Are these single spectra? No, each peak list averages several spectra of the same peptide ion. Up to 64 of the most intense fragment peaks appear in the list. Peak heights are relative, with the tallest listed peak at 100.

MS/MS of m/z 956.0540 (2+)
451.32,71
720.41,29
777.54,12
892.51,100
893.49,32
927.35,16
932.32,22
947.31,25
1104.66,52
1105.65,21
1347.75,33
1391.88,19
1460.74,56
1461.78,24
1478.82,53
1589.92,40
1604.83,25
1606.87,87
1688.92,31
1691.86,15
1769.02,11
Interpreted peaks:
ion	m/z
y1	451.32
b4	720.41
b5	777.54
b6	892.51
b6 13C	893.49
precursor-H2O(2+)	947.31
b8	1104.66
b8 13C	1105.65
b10	1347.75
y10	1391.88
b11	1460.74
b11 13C	1461.78
y11	1478.82
Call: (+304.21)-QSTVGDVINELK(+304.21) (very strong)
Elemental formula: C69[13C]14H143N21[15N]2O27

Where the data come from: The sample analysed here came from Arabidopsis thaliana. MS/MS fragmentation: CID. MS2 resolution: low (0.5 m/z tolerance).